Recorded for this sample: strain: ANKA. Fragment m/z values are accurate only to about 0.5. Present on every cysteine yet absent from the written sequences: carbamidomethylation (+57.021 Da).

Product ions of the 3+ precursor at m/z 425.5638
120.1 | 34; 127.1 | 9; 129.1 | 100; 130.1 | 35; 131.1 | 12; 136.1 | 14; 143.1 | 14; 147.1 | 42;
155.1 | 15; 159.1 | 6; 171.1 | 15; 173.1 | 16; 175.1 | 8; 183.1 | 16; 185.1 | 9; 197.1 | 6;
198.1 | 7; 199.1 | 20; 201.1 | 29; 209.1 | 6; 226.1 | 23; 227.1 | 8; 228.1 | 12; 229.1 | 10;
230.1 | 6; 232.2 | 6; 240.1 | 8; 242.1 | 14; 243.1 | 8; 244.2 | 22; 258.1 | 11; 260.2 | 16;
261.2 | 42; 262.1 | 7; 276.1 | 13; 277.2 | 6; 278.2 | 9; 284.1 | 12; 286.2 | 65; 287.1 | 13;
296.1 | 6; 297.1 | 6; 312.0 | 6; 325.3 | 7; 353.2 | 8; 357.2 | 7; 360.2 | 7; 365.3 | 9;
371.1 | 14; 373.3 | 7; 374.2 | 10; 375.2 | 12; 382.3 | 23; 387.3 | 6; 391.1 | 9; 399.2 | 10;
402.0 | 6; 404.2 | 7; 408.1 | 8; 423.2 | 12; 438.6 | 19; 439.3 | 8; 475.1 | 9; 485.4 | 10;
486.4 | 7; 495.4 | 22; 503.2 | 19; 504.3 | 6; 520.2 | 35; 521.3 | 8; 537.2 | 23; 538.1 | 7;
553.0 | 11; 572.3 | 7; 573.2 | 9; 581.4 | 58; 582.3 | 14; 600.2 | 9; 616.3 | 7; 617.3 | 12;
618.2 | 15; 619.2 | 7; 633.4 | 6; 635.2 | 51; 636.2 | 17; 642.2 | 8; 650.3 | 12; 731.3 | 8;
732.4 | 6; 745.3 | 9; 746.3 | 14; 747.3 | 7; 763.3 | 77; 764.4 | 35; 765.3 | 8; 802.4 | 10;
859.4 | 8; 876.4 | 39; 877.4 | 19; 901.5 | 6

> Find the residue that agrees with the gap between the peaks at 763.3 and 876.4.
Gap 113.1: leucine or isoleucine (L/I), residue mass 113.1.

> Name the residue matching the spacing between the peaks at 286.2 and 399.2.
The interval measures 113.0 and matches leucine or isoleucine (L/I), residue mass 113.1.

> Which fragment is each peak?
147.1  y1+ +K
261.2  y2+ +N
360.2  y3+ +V
520.2  y4+ +C
635.2  y5+ +D
763.3  y6+ +K
382.3  y6++
876.4  y7+ +I
438.6  y7++
495.4  y8++ +I
553.0  y9++ +D
581.4  y10++ +G
171.1  b2+ +IG
286.2  b3+ +D
399.2  b4+ +I
129.1  y1-H2O+
503.2  y4-NH3+
746.3  y6-NH3+
859.4  y7-NH3+
143.1  a2+
258.1  a3+
504.3  y4-NH3+ iso1
521.3  y4+ iso1
636.2  y5+ iso1
747.3  y6-NH3+ iso1
764.4  y6+ iso1
877.4  y7+ iso1

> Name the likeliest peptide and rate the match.
IGDIIKDCVNK (confidence 99%)

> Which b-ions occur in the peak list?
b2, b3 and b4.

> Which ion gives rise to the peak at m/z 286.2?
Assignment for m/z 286.2: b3+, i.e. the first 3 residues (IGD), charge 1+.